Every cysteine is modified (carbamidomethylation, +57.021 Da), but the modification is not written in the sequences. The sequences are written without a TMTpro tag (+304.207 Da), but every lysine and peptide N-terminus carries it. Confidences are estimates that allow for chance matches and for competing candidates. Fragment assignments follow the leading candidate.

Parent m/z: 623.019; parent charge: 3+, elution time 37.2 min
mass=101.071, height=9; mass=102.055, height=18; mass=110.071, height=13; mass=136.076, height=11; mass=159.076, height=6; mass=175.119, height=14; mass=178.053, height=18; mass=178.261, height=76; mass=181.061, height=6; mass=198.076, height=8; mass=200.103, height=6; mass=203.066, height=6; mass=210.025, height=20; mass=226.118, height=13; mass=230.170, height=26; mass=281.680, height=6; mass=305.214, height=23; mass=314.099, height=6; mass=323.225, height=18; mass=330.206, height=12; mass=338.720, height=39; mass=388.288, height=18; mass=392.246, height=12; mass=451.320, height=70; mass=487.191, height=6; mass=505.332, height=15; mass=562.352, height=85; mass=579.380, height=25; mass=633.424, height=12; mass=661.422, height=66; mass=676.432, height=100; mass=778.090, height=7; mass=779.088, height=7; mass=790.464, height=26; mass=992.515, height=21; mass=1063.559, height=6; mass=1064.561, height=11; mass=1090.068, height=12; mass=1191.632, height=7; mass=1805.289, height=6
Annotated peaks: 101.071: immonium Q | 102.055: immonium E | 200.103: int(AQ) | 203.066: int(SD) | 226.118: int(QP) | 281.680: y2-17^2 | 305.214: tag ion | 330.206: y3-17^2 | 338.720: y3^2 | 392.246: b1 | 451.320: y1 | 505.332: b2 | 562.352: b3 | 579.380: y2 | 633.424: a4 | 661.422: b4 | 676.432: y3 | 790.464: b5 | 992.515: b7 | 1063.559: b8
Ranking:
1. SLGVESDAQPQK [firm, 99%]
Monoisotopic mass: 1866.0344 Da | Source protein: Stonin-1 (Ston1, Q8CDJ8) | Location: 684-695

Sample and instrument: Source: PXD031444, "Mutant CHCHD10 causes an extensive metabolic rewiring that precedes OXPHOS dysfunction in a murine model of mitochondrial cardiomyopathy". The origin of the sample is Mus musculus. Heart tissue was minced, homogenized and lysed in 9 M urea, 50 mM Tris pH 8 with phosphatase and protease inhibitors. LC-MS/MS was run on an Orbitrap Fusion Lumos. Sample conditions: material: heart. The digest was prepared with trypsin. Measured on Orbitrap Fusion Lumos (HCD).